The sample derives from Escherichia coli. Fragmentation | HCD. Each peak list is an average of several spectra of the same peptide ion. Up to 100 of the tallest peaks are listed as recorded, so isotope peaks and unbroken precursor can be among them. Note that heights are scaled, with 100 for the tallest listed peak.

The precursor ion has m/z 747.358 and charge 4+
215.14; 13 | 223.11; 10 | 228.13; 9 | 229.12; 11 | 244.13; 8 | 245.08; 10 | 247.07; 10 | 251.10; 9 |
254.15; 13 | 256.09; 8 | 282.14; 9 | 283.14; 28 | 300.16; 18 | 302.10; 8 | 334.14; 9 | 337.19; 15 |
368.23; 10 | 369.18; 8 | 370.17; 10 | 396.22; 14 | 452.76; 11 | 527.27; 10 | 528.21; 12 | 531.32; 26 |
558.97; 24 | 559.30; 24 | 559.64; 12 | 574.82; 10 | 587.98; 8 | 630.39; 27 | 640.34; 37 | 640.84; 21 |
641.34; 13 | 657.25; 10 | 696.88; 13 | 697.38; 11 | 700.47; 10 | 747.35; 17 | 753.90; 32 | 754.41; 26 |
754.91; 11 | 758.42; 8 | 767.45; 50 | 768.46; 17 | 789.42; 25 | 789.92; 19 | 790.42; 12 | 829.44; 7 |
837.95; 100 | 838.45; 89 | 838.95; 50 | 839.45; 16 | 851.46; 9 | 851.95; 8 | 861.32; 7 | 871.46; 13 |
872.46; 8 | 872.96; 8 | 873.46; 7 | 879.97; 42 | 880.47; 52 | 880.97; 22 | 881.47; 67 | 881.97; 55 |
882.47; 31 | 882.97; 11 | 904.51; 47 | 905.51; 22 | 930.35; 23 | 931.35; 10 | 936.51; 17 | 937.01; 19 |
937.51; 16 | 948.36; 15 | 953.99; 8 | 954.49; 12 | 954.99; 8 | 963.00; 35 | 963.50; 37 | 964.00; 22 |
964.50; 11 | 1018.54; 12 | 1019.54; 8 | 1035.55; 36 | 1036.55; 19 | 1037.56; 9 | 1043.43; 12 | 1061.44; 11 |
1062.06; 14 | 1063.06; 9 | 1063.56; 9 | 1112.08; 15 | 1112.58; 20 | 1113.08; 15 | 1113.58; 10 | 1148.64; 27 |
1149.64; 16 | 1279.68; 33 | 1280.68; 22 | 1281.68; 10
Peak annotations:
* 531.32 = y5
* 630.39 = y6
* 767.45 = y7
* 904.51 = y8
* 452.76 = y8++
* 1035.55 = y9
* 1148.64 = y10
* 574.82 = y10++
* 1279.68 = y11
* 640.34 = y11++
* 696.88 = y12++
* 300.16 = b3
* 861.32 = b8
* 948.36 = b9
* 1061.44 = b10
* 829.44 = y15-H2O++
* 954.49 = y17-H2O++
* 282.14 = b3-H2O
* 528.21 = b5-H2O
* 657.25 = b6-H2O
* 930.35 = b9-H2O
* 1043.43 = b10-H2O
* 747.35 = parent++++
* 244.13 = int(TAA)
* 302.10 = int(DEG)
* 640.84 = y11++ isotope
* 641.34 = y11++ 2nd isotope
* 697.38 = y12++ isotope
* 768.46 = y7 isotope
* 905.51 = y8 isotope
* 931.35 = b9-H2O isotope
* 954.99 = y17-H2O++ isotope
* 1036.55 = y9 isotope
* 1037.56 = y9 2nd isotope
* 1149.64 = y10 isotope
* 1280.68 = y11 isotope
* 1281.68 = y11 2nd isotope
Sequences that fit: {"EGIMDEGESLYSPAN(+0.98)IMLMHHVTAALR": "very high"}
Molecular formula: C128H204N34O42S3
Theoretical neutral mass: 2985.4035 Da
Matched intensity: 34%
Residues the ladder does not order: E1-I3, M4-E8, Y11-N15, T23-R27